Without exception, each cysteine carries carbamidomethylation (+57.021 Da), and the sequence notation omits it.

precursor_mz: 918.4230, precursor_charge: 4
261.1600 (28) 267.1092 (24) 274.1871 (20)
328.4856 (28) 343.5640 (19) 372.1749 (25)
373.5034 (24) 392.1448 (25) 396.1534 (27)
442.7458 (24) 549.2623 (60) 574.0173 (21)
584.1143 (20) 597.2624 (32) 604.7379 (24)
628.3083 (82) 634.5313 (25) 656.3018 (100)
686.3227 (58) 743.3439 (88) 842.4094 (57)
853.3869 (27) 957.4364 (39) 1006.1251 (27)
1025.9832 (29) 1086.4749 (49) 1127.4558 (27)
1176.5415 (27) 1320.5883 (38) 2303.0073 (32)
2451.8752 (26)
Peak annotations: y5 at 549.2623, y6 at 686.3227, y7 at 743.3439, y7^2 at 372.1749, y8 at 842.4094, y9 at 957.4364, y10 at 1086.4749, y12 at 1320.5883, y32^4 at 853.3869, b2 at 261.1600, b5 at 656.3018, a5 at 628.3083, int(EH) at 267.1092, int(FED) at 392.1448, int(EEH) at 396.1534
Likeliest peptide: FLEEHPGGEEVLREQAGGNATESFEDVGHSTDAR [0.90]
Calculated monoisotopic mass: 3669.6568 Da
Precursor mass error: +1.7 ppm
Intensity explained: 64%
Bond coverage: 9 of 33
From protein: Cytochrome b5 (cyb5a, A0A8C4NQ54)
Residues: 42-75
Protein's organism: Dicentrarchus labrax
Residues the ladder does not order: F1-L2, E3-H5, P6-E22, S23-F24, S30-R34

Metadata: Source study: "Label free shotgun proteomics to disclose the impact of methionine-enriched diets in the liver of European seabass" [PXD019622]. Organism: Dicentrarchus labrax. Conditions of this sample: material: liver; time: 85 days of feeding. Proteolytic enzyme: trypsin. The instrument was Q Exactive.